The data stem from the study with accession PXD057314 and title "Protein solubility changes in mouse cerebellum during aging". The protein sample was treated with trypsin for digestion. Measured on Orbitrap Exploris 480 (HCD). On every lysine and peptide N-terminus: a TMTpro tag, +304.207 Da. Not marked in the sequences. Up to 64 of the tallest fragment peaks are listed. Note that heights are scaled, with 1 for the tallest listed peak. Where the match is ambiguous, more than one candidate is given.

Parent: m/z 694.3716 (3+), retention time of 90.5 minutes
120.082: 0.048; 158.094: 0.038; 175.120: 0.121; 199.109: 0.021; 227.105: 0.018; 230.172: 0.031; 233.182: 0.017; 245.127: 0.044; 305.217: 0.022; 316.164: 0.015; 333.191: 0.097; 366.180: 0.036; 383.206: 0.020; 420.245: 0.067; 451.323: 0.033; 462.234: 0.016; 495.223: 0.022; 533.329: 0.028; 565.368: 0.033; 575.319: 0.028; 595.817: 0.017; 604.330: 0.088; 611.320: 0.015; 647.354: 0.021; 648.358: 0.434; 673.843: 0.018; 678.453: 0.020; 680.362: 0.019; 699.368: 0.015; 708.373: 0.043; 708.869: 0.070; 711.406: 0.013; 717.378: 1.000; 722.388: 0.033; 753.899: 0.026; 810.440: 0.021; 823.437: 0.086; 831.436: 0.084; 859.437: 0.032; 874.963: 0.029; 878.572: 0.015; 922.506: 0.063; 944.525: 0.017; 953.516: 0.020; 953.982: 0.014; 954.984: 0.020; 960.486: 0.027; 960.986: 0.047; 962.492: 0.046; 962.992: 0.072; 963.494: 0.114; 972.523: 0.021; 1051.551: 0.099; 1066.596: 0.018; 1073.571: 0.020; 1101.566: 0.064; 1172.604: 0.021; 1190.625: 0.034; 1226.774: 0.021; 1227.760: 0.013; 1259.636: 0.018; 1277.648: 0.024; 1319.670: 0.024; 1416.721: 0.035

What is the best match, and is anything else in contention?
DLDPEREVTFLEASR
Estimated confidence: 0.99

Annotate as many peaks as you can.
mz,ion
175.120,y1
333.191,y3
462.234,y4
575.319,y5
722.388,y6
823.437,y7
922.506,y8
1051.551,y9
604.330,y10++
717.378,y12++
831.436,y14++
420.245,b1
533.329,b2
648.358,b3
680.362,b9++
753.899,b10++
810.440,b11++
874.963,b12++
158.094,y1-NH3
245.127,y2-NH3
316.164,y3-NH3
1190.625,y10-NH3
595.817,y10-NH3++
1319.670,y11-NH3
1416.721,y12-NH3
708.373,y12-H2O++
708.869,y12-NH3++
199.109,int. PE-CO
227.105,int. PE
383.206,int. PER
611.320,int. PEREV
120.082,imm(F)
305.217,whole tag

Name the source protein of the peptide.
Ras-related protein Rab-4B (Rab4b, Q91ZR1), residues 124 to 138.